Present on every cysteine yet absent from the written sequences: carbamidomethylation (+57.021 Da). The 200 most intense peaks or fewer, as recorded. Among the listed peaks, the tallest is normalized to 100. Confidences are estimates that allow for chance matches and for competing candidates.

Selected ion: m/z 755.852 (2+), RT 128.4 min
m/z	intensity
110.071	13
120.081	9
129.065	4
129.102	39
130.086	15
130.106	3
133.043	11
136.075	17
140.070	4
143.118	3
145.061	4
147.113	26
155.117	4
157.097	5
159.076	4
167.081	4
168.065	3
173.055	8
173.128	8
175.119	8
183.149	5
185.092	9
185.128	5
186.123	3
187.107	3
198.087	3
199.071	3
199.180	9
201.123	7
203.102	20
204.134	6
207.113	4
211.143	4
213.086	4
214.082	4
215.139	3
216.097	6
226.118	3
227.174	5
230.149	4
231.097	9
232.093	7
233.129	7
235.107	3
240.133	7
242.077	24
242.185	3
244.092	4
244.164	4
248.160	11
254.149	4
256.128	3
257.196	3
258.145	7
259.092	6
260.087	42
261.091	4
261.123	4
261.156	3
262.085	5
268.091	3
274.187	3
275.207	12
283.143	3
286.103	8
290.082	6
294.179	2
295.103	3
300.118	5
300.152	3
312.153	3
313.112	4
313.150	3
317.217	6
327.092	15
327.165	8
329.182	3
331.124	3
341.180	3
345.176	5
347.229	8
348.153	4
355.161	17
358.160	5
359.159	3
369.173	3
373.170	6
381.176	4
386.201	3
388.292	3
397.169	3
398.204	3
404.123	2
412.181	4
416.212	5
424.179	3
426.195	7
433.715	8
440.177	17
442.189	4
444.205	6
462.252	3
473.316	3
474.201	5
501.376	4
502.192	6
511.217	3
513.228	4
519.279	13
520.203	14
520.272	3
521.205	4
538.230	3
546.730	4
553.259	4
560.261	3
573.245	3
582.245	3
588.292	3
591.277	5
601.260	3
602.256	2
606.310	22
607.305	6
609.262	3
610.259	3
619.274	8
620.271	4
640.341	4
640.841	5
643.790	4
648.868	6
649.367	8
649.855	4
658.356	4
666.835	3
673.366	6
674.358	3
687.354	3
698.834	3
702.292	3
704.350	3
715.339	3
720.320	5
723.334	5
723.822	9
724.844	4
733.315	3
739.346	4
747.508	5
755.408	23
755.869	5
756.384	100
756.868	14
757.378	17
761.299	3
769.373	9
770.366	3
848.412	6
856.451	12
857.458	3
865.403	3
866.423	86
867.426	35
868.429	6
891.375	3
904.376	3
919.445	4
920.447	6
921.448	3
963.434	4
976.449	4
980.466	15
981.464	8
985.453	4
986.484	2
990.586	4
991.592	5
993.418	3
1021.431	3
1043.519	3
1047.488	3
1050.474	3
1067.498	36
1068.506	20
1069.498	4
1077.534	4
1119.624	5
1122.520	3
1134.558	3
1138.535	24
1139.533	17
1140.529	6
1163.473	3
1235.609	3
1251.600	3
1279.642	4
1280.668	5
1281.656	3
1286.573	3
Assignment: DGSLASNPYSGDVTK - 0.99
Share of listed intensity explained: 46%
Bonds covered: 13 of 14
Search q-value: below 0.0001
Organism: Danio rerio
Measured neutral mass: 1509.689 Da
Ions assigned: 129.102 = y1-H2O+ | 130.086 = y1-NH3+ | 130.106 = y1-H2O+ iso1 | 136.075 = imm. Y | 145.061 = a2+ | 147.113 = y1+ | 159.076 = int. AS | 173.055 = b2+ | 173.128 = int. SL-CO | 185.128 = int. LA | 201.123 = int. SL | 230.149 = y2-H2O+ | 232.093 = a3+ | 233.129 = int. PY-CO | 240.133 = int. GSL-H2O | 242.077 = b3-H2O+ | 248.160 = y2+ | 258.145 = int. GSL | 260.087 = b3+ | 261.091 = b3+ iso1 | 261.123 = int. PY | 329.182 = int. GSLA | 345.176 = a4+ | 347.229 = y3+ | 348.153 = int. PYS | 355.161 = b4-H2O+ | 373.170 = b4+ | 386.201 = int. LASN | 416.212 = a5+ | 426.195 = b5-H2O+ | 433.715 = y8++ | 444.205 = b5+ | 462.252 = y4+ | 513.228 = b6-H2O+ | 519.279 = y5+ | 520.203 = int. PYSGD | 521.205 = int. PYSGD iso1 | 588.292 = y6-H2O+ | 606.310 = y6+ | 619.274 = int. PYSGDV | 620.271 = int. PYSGDV iso1 | 769.373 = y7+ | 848.412 = y8-H2O+ | 866.423 = y8+ | 867.426 = y8+ iso1 | 868.429 = y8+ iso2 | 963.434 = y9-NH3+ | 980.466 = y9+ | 981.464 = y9+ iso1 | 1050.474 = y10-NH3+ | 1067.498 = y10+ | 1068.506 = y10+ iso1 | 1138.535 = y11+ | 1139.533 = y11+ iso1 | 1140.529 = y11+ iso2

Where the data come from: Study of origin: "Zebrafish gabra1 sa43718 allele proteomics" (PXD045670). The sample material stems from Danio rerio. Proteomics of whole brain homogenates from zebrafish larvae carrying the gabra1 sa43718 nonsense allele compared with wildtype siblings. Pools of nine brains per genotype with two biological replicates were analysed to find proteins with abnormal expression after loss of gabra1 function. TCA precipitation, PreOmics iST tryptic digestion, C18 nanoLC (180 min gradient), Q Exactive Plus DDA top10 positive mode, label-free spectral counts. Sample conditions: material: whole brain homogenate. The protease used was trypsin.